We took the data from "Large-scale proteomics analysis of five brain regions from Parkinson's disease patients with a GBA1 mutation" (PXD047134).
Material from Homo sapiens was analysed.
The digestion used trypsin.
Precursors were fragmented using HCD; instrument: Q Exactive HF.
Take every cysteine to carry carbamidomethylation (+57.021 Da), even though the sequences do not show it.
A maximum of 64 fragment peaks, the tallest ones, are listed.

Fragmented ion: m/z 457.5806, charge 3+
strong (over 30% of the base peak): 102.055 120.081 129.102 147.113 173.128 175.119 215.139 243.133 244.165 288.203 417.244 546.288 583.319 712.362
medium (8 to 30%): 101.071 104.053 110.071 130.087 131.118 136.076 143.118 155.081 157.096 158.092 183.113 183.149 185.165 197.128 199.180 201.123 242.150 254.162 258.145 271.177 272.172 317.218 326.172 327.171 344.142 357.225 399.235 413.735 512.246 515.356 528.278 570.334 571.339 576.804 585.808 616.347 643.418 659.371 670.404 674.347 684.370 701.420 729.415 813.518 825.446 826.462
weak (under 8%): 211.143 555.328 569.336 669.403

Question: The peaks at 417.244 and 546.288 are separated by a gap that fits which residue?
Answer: The gap comes to 129.044. The residue that fits is glutamate (E), residue mass 129.043.

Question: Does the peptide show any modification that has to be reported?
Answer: No modification to report.

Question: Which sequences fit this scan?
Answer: SLRPEEIEELR (firm)

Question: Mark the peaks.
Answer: 102.06 imm. E, 158.09 y1-NH3, 173.13 a2, 175.12 y1, 183.11 b2-H2O, 201.12 b2, 215.14 int EI-CO, 243.13 int EI, 254.16 int RP, 271.18 y2-NH3, 288.20 y2, 357.23 b3, 399.24 y3-H2O, 417.24 y3, 512.25 int RPEE, 528.28 y4-H2O, 546.29 y4, 555.33 a5, 576.80 y9-H2O^2, 583.32 b5, 585.81 y9^2, 659.37 y5, 684.37 a6, 712.36 b6, 825.45 b7
Further peaks fit a co-eluting peptide: VGLQVVAVK, charge 2, m/z 456.80; its peaks: 147.11 y1, 157.10 b2, 317.22 y3, 515.36 y5, 643.42 y6, 813.52 y8